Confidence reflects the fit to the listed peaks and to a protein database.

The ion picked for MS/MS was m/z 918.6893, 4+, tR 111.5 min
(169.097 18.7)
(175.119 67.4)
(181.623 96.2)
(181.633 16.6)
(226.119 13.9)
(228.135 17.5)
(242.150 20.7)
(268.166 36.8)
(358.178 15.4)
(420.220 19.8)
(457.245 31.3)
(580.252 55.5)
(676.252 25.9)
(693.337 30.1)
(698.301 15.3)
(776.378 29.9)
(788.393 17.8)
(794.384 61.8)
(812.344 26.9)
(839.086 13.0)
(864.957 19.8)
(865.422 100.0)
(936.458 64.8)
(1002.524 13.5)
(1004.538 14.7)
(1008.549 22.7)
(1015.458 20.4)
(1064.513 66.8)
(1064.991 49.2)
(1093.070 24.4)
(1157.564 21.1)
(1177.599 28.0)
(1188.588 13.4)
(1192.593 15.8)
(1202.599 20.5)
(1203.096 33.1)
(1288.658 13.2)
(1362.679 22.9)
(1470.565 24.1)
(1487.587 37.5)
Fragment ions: y1 175.119, y4 420.220, y5 580.252, y6 693.337, y7 794.384, y8 865.422, y9 936.458, y10 1064.513, y11 1177.599, y14 1362.679, y18^2 864.957, y22^2 1093.070, b6 676.252, b13 1487.587, y7-H2O 776.378, b13-NH3 1470.565, PA internal 169.097, LQ internal 242.150, VPA internal 268.166, PPY internal 358.178, PPYV internal 457.245, PDNELE internal 698.301
Candidate: GSQWGC(cam)PDNELENPPYVPAVVGGALQAATIC(cam)ASSR
Conf.: 90%
Molecular formula: C157H243N45O53S2 | Monoisotopic mass: 3670.7144 Da | Matched intensity: 65% | Backbone bonds with an ion: 13 of 34 | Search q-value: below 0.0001 | Neutral mass: 3670.728 Da

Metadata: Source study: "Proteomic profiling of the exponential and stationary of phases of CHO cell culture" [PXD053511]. This sample is of Cricetulus griseus origin. Sample details: strain: CHO-K1GS (non-antibody producing); material: cell pellet; medium: CD FortiCHO with 4 mM L-glutamine; treatment: cycloheximide before harvest; dose: 100 µg/ml for 5 min; time: 96 h (exponential phase). The proteins underwent trypsin digestion. Fragment spectra were generated by HCD and measured on Orbitrap Eclipse.